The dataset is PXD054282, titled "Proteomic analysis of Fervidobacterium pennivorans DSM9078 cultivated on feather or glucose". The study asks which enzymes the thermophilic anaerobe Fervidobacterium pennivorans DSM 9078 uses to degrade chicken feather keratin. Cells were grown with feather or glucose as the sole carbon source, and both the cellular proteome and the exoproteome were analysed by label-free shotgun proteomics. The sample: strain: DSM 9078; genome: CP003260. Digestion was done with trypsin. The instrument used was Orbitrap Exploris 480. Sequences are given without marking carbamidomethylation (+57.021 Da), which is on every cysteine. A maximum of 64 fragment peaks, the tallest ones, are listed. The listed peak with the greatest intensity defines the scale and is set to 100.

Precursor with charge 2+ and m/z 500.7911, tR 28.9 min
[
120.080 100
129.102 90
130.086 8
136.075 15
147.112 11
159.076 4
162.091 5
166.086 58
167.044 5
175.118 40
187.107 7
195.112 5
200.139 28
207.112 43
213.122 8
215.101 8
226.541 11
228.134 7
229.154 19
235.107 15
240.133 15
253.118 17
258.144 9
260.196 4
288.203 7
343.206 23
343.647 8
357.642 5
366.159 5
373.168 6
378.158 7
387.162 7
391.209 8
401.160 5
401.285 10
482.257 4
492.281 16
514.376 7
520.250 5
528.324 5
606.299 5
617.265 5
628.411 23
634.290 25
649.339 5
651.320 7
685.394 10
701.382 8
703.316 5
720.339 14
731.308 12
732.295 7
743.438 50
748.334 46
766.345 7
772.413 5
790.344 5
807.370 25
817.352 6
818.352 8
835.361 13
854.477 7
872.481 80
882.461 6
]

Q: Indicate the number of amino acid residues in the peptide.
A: The peptide is 8 residues long.

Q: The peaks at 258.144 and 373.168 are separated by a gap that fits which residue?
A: The gap equals 115.024 and corresponds to aspartate (D), which has a residue mass of 115.027.

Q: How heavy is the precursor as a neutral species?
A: It comes to 999.568 Da, via (m/z − 1.00728) × 2.

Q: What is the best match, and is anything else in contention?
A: KEDNILLR
Confidence: confident
Not ruled out: none

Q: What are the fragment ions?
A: 175.118 [y1] | 235.107 [b4-H2O(2+)] | 240.133 [b2-H2O] | 258.144 [b2] | 288.203 [y2] | 373.168 [b3] | 401.285 [y3] | 492.281 [parent-NH3(2+)] | 628.411 [y5] | 743.438 [y6] | 854.477 [y7-H2O] | 872.481 [y7]

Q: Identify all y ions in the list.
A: y1, y2, y3, y5, y6 and y7.

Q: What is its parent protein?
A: Iron only hydrogenase large subunit (Ferpe_0857, H9UBS8), residues 318 to 325.

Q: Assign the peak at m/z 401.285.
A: Assignment for m/z 401.285: y3, i.e. the last 3 residues (LLR), charge 1+.

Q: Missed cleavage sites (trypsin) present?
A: 1 skipped, after K1.